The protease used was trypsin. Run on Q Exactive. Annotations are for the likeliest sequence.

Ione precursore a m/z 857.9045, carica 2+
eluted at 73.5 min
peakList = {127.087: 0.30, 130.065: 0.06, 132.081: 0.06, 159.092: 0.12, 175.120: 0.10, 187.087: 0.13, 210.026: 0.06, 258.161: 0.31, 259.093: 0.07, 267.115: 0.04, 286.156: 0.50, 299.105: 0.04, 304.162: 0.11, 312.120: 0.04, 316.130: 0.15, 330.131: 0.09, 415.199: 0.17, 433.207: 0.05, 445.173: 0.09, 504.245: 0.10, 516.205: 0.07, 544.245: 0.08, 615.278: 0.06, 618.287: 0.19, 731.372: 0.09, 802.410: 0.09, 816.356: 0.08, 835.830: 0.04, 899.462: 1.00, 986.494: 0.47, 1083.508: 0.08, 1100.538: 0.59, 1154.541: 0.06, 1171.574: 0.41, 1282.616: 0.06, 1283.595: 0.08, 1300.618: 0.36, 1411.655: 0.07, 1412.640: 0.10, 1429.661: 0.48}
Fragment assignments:
175.120  y1 +R
304.162  y2 +E
433.207  y3 +E
504.245  y4 +A
618.287  y5 +N
731.372  y6 +L
802.410  y7 +A
899.462  y8 +P
986.494  y9 +S
1100.538  y10 +N
1171.574  y11 +A
1300.618  y12 +E
1429.661  y13 +E
286.156  b2 +VW
415.199  b3 +E
544.245  b4 +E
615.278  b5 +A
816.356  b7 +NS
1282.616  b12
1411.655  b13 +E
1083.508  y10-NH3
1154.541  y11-NH3
1283.595  y12-NH3
1412.640  y13-NH3
258.161  a2
259.093  int(EE)
312.120  int(EEA-H2O)
316.130  int(WE)
330.131  int(EEA)
445.173  int(WEE)
159.092  W immonium
Possible sequences: {"VWEEANSPALNAEER": "99%"}
Theoretical neutral mass: 1713.7958 Da
Bond coverage: 13 of 14
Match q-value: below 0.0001
Measured neutral mass: 1713.794 Da